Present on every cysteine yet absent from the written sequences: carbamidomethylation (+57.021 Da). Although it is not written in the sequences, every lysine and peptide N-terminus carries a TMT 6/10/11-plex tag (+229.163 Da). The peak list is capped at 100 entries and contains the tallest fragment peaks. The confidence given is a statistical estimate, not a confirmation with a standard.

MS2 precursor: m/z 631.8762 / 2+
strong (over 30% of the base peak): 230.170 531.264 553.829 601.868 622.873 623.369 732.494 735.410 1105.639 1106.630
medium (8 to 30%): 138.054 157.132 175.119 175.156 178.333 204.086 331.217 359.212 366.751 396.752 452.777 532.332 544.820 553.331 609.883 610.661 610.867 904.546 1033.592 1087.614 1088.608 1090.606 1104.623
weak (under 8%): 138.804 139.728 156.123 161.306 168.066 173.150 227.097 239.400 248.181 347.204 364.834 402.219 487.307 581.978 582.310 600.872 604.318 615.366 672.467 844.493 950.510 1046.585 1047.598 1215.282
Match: unassigned

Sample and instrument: The sample derives from Homo sapiens. The sample: material: cultured cells. The peptides result from digestion with trypsin. Data were collected with HCD fragmentation on Orbitrap Fusion Lumos.